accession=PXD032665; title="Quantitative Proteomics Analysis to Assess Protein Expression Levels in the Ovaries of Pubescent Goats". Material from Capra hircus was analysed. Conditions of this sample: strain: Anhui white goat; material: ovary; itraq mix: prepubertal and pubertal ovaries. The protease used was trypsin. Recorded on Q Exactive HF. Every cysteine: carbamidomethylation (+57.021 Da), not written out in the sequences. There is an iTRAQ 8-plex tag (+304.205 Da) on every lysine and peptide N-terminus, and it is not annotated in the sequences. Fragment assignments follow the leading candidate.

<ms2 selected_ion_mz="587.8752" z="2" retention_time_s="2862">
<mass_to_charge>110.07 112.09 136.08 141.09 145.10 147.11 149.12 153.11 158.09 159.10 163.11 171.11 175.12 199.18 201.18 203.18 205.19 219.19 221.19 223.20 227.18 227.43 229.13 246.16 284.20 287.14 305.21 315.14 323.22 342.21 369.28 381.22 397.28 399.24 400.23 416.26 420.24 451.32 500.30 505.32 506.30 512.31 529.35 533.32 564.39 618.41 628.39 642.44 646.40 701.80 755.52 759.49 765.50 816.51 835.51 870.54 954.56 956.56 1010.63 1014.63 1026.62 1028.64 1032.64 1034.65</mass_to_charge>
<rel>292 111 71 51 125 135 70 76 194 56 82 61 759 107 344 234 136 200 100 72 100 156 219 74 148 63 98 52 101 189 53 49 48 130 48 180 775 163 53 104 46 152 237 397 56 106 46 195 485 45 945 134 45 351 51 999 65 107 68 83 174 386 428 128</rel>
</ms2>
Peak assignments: 175.12 = y1 +R, 246.16 = y2 +A, 416.26 = y4 +GI, 529.35 = y5 +L, 642.44 = y6 +L, 755.52 = y7 +L, 420.24 = b1 +D, 533.32 = b2 +L, 646.40 = b3 +L, 759.49 = b4 +L, 816.51 = b5 +G, 158.09 = y1-NH3, 229.13 = y2-NH3, 399.24 = y4-NH3, 512.31 = y5-NH3, 628.39 = b3-H2O, 505.32 = a2, 618.41 = a3, 171.11 = int. LG, 199.18 = int. LL-CO, 227.18 = int. LL, 284.20 = int. LLG, 397.28 = int. LLLG, 112.09 = R-NH3 immonium, 305.21 = intact tag
Suggested sequence: DLLLGIAR (confident, 99%)
PTMs: only the fixed ones
Molecular formula: C46[13C]7H95N14[15N]O14
Bonds covered: 7 of 7
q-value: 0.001
Precursor neutral mass: 1173.736 Da
Stretches of unproven order: none